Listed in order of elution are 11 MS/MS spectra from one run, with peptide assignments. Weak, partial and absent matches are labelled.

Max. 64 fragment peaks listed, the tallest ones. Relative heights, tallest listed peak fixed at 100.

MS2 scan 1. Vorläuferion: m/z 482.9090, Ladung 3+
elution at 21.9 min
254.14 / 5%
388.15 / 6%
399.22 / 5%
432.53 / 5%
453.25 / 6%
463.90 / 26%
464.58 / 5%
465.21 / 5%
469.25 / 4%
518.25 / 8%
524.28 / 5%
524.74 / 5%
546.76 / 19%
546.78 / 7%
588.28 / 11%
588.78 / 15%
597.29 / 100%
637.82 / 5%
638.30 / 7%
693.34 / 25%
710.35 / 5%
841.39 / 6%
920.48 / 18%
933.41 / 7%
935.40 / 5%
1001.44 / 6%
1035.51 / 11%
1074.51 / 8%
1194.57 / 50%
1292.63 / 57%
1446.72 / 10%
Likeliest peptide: GPVTGN[+0.9840]NISHAHNK
Reliability: 85%
Next best: GPVTGNN[+0.9840]ISHAHNK [10%]
The site of the modification is ambiguous.
Modifications: deamidation on N6
Error: +2.8 ppm
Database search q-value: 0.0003
Order not shown by the fragments: N7-I8, A11-K14
Identified fragments, assuming the first:
| m/z | ion |
|---|---|
| 388.15 | int(TGN[+0.9840]N) |
| 463.90 | y13(3+) |
| 469.25 | y4 |
| 518.25 | y9(2+) |
| 546.76 | y10(2+) |
| 588.28 | y11-H2O(2+) |
| 588.78 | y11-NH3(2+) |
| 597.29 | y11(2+) |
| 637.82 | y12-H2O(2+) |
| 638.30 | y12-NH3(2+) |
| 693.34 | y6 |
| 841.39 | b9 |
| 920.48 | y8 |
| 1035.51 | y9 |
| 1074.51 | y10-H2O |
| 1292.63 | y12 |

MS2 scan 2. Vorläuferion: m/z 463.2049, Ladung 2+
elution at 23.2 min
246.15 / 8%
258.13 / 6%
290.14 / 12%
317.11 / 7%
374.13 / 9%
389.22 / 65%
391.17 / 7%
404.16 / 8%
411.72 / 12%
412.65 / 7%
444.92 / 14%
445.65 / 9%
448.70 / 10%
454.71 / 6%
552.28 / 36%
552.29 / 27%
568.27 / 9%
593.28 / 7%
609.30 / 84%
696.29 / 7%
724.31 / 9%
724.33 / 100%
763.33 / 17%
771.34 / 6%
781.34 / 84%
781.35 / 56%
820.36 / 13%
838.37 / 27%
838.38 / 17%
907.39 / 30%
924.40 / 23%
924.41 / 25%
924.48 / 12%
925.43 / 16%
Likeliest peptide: SGGN[+0.9840]GYVDR
Reliability: 99%
Next best: none found
Modifications: deamidation on N4
Error: +1.6 ppm
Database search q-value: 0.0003
Order not shown by the fragments: D8-R9
Identified fragments:
| m/z | ion |
|---|---|
| 290.14 | y2 |
| 317.11 | b4 |
| 374.13 | b5 |
| 389.22 | y3 |
| 391.17 | y7(2+) |
| 552.28 | y4 |
| 609.30 | y5 |
| 724.33 | y6 |
| 763.33 | y7-H2O |
| 781.34 | y7 |
| 820.36 | y8-H2O |
| 838.37 | y8 |

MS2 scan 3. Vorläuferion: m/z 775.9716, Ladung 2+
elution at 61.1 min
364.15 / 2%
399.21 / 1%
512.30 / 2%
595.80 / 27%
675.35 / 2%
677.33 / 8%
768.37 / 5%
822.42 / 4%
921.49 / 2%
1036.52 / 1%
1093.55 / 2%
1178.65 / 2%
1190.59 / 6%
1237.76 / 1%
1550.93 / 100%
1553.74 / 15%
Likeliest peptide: IAEVRPQVN[+0.9840]GIILK
Reliability: 40%
Next best: none found
Identified fragments:
| m/z | ion |
|---|---|
| 1178.65 | b11 |
| 1237.76 | y11 |
| 1550.93 | p |

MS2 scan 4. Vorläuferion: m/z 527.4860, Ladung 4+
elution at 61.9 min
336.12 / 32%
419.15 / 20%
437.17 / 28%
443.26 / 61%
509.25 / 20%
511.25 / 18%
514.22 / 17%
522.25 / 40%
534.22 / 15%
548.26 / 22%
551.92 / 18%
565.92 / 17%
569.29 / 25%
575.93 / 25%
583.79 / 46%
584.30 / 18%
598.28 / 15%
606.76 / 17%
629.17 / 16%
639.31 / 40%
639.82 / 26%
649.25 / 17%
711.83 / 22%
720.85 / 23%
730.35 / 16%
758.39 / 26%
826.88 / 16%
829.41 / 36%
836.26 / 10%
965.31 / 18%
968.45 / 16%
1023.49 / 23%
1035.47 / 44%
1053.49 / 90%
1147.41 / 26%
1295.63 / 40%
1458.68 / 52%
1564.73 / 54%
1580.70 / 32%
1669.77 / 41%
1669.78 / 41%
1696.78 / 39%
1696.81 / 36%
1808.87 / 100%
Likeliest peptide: DGYTPDYEISLASNNPQAK with an aluminium ion in place of three protons (+23.958 Da); the site is not settled
Reliability: 90%
Next best: none found
Protein match: Tail fiber protein (A0A6M4B7C7)
Location: 56-74
Identified fragments:
| m/z | ion |
|---|---|
| 336.12 | b3 |
| 419.15 | b4-H2O |
| 437.17 | b4 |
| 443.26 | y4 |
| 534.22 | b5 |
| 639.31 | y12-H2O(2+) |
| 649.25 | b6 |
| 720.85 | y13-H2O(2+) |
| 758.39 | y7 |
| 826.88 | y15-H2O(2+) |
| 829.41 | y8 |
| 965.31 | b8 |
| 1147.41 | b10-H2O |
| 1295.63 | y12 |
| 1458.68 | y13 |

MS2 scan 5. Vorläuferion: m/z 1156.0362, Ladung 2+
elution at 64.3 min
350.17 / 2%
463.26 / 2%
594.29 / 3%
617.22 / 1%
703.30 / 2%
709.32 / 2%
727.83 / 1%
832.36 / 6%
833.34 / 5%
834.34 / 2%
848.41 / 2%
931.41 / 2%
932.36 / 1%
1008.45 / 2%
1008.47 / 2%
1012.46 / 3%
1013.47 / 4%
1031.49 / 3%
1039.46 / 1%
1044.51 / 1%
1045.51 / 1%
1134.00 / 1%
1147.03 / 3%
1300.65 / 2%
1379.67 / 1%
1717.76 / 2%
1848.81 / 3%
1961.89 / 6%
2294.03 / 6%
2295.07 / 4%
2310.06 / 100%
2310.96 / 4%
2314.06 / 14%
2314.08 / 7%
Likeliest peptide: SYVLMDGESGQVLVENN[+0.9840]GDQR
Reliability: 55%
Next best: SYVLMDGESGQ[+0.9840]VLVENNGDQR [20%]; SYVLMDGESGQVLVEN[+0.9840]NGDQR [10%]
The site of the modification is ambiguous.
Identified fragments, assuming the first:
| m/z | ion |
|---|---|
| 350.17 | b3 |
| 463.26 | b4 |
| 594.29 | b5 |
| 709.32 | b6 |
| 833.34 | y7 |
| 1039.46 | b10 |
| 1045.51 | y9 |
| 1147.03 | p-H2O(2+) |
| 1379.67 | b13 |
| 1717.76 | y16 |
| 1848.81 | y17 |
| 1961.89 | y18 |

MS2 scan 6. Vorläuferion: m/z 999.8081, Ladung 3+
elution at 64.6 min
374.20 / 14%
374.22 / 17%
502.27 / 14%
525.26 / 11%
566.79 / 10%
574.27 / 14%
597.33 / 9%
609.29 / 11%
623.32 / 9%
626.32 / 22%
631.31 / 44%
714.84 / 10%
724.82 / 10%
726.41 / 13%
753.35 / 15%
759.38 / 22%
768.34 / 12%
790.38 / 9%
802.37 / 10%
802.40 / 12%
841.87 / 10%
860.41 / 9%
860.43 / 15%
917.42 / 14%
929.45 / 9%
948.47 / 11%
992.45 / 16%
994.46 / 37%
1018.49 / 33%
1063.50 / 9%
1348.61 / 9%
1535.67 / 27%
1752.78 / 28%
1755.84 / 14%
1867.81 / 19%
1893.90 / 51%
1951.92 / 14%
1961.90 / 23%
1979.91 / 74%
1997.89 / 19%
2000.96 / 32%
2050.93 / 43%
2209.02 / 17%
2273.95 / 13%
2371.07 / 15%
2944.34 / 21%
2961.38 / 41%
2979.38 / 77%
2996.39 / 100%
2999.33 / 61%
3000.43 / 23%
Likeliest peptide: QIDPATYEADYQSAQANLASTQEQAQR
Reliability: 90%
Next best: none found
Modifications: none
Error: +9.2 ppm
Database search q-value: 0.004
Order not shown by the fragments: Q1-T6, E8-D10, Y11-A16, N17-L18, Q24-R27
Identified fragments:
| m/z | ion |
|---|---|
| 502.27 | y4 |
| 609.29 | b6-NH3 |
| 623.32 | y11(2+) |
| 626.32 | b6 |
| 631.31 | y5 |
| 759.38 | y6 |
| 860.43 | y7 |
| 929.45 | y8-H2O |
| 1018.49 | y9 |
| 1535.67 | b14-H2O |
| 1752.78 | b16 |
| 1893.90 | y17 |
| 1951.92 | a18 |
| 1961.90 | b18-H2O |
| 1979.91 | b18 |
| 2050.93 | b19 |
| 2209.02 | y20 |

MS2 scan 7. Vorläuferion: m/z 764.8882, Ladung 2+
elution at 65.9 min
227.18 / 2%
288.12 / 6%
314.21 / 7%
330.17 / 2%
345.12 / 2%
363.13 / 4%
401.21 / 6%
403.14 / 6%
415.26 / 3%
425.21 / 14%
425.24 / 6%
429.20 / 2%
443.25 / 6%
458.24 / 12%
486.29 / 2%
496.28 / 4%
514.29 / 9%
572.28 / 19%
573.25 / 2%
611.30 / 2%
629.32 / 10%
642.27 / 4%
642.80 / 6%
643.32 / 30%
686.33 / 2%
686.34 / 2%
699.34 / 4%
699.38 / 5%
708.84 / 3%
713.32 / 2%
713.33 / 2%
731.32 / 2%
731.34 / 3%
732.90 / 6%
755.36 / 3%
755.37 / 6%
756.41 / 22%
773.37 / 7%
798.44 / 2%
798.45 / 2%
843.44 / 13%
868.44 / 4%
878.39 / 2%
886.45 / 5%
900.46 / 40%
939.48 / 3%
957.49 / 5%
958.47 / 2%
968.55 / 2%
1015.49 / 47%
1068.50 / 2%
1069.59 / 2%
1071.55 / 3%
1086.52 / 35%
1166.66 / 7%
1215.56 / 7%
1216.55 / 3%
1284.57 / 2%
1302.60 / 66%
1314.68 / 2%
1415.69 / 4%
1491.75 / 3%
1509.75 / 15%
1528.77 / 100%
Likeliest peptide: AGSM[+15.9949]PTGLVQIPN[+0.9840]AR
Reliability: 40%
Next best: AGSM[+15.9949]PTGLVQIPNAR[+0.9840] [10%]
The site of the modification is ambiguous.
Identified fragments, assuming the first:
| m/z | ion |
|---|---|
| 345.12 | b4-H2O |
| 363.13 | b4 |
| 458.24 | y4 |
| 699.38 | y6 |
| 713.33 | b8-H2O |
| 731.34 | b8 |
| 732.90 | p-CH4SO(2+) |
| 798.45 | y7 |
| 958.47 | b10 |
| 968.55 | y9 |
| 1069.59 | y10 |
| 1071.55 | b11 |
| 1166.66 | y11 |
| 1528.77 | p |

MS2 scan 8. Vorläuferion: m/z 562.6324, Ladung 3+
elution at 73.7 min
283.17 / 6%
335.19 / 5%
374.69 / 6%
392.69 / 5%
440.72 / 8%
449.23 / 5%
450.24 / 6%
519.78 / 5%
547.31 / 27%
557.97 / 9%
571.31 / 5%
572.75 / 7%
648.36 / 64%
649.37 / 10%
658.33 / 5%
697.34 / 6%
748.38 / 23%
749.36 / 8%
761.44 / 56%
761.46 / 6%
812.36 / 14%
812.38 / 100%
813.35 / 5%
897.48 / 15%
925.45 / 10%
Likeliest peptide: [+27.9949]-GMRPLNDIITDLATK
Reliability: 30%
Next best: none found
Identified fragments:
| m/z | ion |
|---|---|
| 519.78 | b9(2+) |
| 547.31 | y5 |
| 648.36 | y6 |
| 697.34 | b6 |
| 761.44 | y7 |
| 812.38 | b7 |
| 925.45 | b8 |

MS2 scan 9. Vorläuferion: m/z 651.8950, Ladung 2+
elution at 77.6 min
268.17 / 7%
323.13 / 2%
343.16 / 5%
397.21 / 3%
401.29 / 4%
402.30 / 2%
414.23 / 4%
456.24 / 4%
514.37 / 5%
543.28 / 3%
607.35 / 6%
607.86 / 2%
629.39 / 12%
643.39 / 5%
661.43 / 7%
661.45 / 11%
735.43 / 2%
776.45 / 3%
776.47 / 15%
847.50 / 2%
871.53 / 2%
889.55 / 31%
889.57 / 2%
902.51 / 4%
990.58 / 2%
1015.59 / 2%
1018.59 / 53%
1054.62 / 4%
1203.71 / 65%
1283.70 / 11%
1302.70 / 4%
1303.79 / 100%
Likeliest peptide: VK[+57.0215]ELDFLILR
Reliability: 75%
Next best: none found
Identified fragments:
| m/z | ion |
|---|---|
| 268.17 | b2-NH3 |
| 397.21 | b3-NH3 |
| 401.29 | y3 |
| 514.37 | y4 |
| 543.28 | int(K[+57.0215]ELD) |
| 643.39 | p-NH3(2+) |
| 776.47 | y6 |
| 889.55 | y7 |
| 902.51 | b7 |
| 1015.59 | b8 |
| 1018.59 | y8 |
| 1203.71 | y9 |

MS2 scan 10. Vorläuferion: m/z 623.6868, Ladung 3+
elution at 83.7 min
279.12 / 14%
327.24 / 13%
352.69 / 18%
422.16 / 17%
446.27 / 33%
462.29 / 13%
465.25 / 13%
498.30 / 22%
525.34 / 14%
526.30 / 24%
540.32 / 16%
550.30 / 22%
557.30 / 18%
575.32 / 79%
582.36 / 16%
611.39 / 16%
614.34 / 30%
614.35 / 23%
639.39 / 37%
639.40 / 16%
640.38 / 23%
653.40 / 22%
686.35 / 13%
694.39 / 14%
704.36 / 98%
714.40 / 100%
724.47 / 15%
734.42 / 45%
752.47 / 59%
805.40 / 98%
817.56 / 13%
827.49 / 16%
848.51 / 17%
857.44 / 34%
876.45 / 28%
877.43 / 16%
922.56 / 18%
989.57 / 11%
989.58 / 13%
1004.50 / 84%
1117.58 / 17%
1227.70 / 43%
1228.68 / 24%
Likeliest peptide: IIGAVAGGLLGAATEEGLTR
Reliability: 99%
Next best: none found
Modifications: none
Error: +1.0 ppm
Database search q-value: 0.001
Order not shown by the fragments: I1-A6, G17-R20
Identified fragments:
| m/z | ion |
|---|---|
| 352.69 | y6(2+) |
| 446.27 | y4 |
| 465.25 | y9-H2O(2+) |
| 525.34 | b6 |
| 550.30 | y11-H2O(2+) |
| 557.30 | y5-H2O |
| 575.32 | y5 |
| 582.36 | b7 |
| 611.39 | a8 |
| 639.39 | b8 |
| 686.35 | y6-H2O |
| 704.36 | y6 |
| 724.47 | a9 |
| 752.47 | b9 |
| 805.40 | y7 |
| 876.45 | y8 |
| 922.56 | b11 |
| 1004.50 | y10 |
| 1117.58 | y11 |

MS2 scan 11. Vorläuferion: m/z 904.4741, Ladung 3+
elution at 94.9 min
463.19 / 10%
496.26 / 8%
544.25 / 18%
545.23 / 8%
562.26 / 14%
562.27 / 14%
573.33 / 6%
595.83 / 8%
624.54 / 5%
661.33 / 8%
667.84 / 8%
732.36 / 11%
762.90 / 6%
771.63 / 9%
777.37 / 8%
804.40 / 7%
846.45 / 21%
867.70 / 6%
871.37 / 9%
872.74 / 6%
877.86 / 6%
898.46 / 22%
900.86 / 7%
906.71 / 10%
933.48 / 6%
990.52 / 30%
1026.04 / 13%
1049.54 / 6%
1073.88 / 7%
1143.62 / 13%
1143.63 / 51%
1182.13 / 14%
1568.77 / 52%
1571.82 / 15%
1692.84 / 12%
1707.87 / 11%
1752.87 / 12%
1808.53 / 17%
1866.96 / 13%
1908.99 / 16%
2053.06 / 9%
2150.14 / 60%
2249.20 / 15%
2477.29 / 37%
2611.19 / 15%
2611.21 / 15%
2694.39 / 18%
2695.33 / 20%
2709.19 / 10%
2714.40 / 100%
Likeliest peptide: SFGGNVVAAISHLGEEPSIN[+0.9840]DLIGSVK
Reliability: 80%
Next best: none found
Identified fragments:
| m/z | ion |
|---|---|
| 463.19 | b5 |
| 544.25 | b6-H2O |
| 545.23 | b6-NH3 |
| 562.26 | b6 |
| 661.33 | b7 |
| 732.36 | b8 |
| 846.45 | y8 |
| 898.46 | y17(2+) |
| 933.48 | b19(2+) |
| 990.52 | y19(2+) |
| 1026.04 | y20(2+) |
| 1143.63 | y11 |
| 1182.13 | y23(2+) |
| 1568.77 | b16 |
| 1571.82 | y15 |
| 1752.87 | b18 |
| 1908.99 | y18 |
| 2150.14 | y21 |
| 2249.20 | y22 |
| 2477.29 | y25 |

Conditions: The peptides come from proteins digested with trypsin. MS/MS acquired on timsTOF HT.